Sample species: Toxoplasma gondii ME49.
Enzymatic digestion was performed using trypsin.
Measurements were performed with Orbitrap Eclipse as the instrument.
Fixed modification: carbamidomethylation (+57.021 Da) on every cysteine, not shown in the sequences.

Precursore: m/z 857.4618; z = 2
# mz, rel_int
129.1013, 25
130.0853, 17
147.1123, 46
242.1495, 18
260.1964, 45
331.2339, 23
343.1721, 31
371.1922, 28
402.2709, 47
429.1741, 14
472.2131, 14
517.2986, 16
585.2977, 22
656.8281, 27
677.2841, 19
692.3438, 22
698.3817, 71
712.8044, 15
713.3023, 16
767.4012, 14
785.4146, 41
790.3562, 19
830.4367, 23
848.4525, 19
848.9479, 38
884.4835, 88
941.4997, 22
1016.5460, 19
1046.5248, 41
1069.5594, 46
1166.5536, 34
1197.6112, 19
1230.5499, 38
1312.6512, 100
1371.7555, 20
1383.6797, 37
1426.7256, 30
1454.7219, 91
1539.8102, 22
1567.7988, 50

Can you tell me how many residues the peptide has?
16 residues long.

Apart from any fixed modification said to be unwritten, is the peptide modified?
No, there is none to report.

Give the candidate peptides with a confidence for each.
RADELLSVGQQDAALK
Confidence: almost certain
Could also be: none found

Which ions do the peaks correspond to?
129.1013 = y_1-H2O, 130.0853 = y_1-NH3, 147.1123 = y_1, 260.1964 = y_2, 331.2339 = y_3, 343.1721 = b_3, 371.1922 = internal-DAAL, 402.2709 = y_4, 429.1741 = internal-GQQD, 472.2131 = b_4, 517.2986 = y_5, 585.2977 = b_5, 656.8281 = b_12 2+, 692.3438 = b_13 2+, 698.3817 = b_6, 767.4012 = b_7-H2O, 785.4146 = b_7, 830.4367 = y_8, 848.4525 = p-H2O 2+, 848.9479 = p-NH3 2+, 884.4835 = b_8, 941.4997 = b_9, 1016.5460 = y_10, 1069.5594 = b_10, 1197.6112 = b_11, 1312.6512 = b_12, 1371.7555 = y_13, 1383.6797 = b_13, 1426.7256 = a_14, 1454.7219 = b_14, 1539.8102 = y_15-H2O, 1567.7988 = b_15

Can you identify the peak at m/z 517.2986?
At m/z 517.2986 the ion is y_5, which denotes the last 5 residues (DAALK), charge 1+.

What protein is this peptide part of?
Eukaryotic initiation factor-3 subunit 10, putative (TGME49_201680, S8GP08), residues 13 to 28.

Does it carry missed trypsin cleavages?
The peptide has 1, after R1.